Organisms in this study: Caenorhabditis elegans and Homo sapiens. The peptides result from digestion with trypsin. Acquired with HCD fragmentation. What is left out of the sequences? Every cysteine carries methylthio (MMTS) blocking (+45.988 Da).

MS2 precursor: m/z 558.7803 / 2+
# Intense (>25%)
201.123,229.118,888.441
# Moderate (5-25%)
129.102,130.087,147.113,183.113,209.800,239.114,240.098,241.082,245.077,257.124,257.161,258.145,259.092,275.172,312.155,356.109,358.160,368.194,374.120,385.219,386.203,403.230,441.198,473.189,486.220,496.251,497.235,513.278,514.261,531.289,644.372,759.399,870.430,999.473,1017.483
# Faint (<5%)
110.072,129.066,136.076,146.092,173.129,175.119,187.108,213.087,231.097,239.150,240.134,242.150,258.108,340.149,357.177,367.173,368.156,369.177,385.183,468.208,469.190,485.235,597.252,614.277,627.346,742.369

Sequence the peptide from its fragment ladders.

The neutral mass calculated from the precursor m/z 558.7803 and charge 2+ is 1115.546 Da.

y series, read from the C-terminus, starting from water plus a proton (19.018):
y1 147.113: +128.095 = K
y2 275.172: +128.059 = Q
y3 403.230: +128.058 = Q
y4 531.289: +128.059 = Q
y5 644.372: +113.083 = L/I
y6 759.399: +115.027 = D
y7 888.441: +129.042 = E
y8 1017.483: +129.042 = E
The whole peptide (MH+) lies 99.07 above the last y ion, matching V

b ladder (N-terminus first), start = proton (1.007):
b2 229.118: +228.111 = a gap that may be D + L/I, or E + V, or M + P (this step gives no order)
b3 358.160: +129.042 = E
b4 473.189: +115.029 = D

Matched to VEEDIQQQK, 1115.546 Da calc. These steps cannot tell L from I.

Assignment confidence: 99%
Fragment annotation:
- y1-H2O, 129.102
- y1-NH3, 130.087
- y1, 147.113
- a2, 201.123
- b2, 229.118
- internal EE-CO, 231.097
- internal EE-H2O, 241.082
- internal IQ, 242.150
- internal ED, 245.077
- internal QQ, 257.124
- y2-H2O, 257.161
- y2-NH3, 258.145
- internal EE, 259.092
- y2, 275.172
- b3-H2O, 340.149
- internal EED-H2O, 356.109
- internal DIQ, 357.177
- b3, 358.160
- internal EED, 374.120
- internal QQQ, 385.183
- y3-H2O, 385.219
- y3-NH3, 386.203
- y3, 403.230
- b4, 473.189
- internal DIQQ, 485.235
- internal EDIQ, 486.220
- y4-H2O, 513.278
- y4-NH3, 514.261
- y4, 531.289
- y5-NH3, 627.346
- y5, 644.372
- y6-NH3, 742.369
- y6, 759.399
- y7-H2O, 870.430
- y7, 888.441
- y8-H2O, 999.473
- y8, 1017.483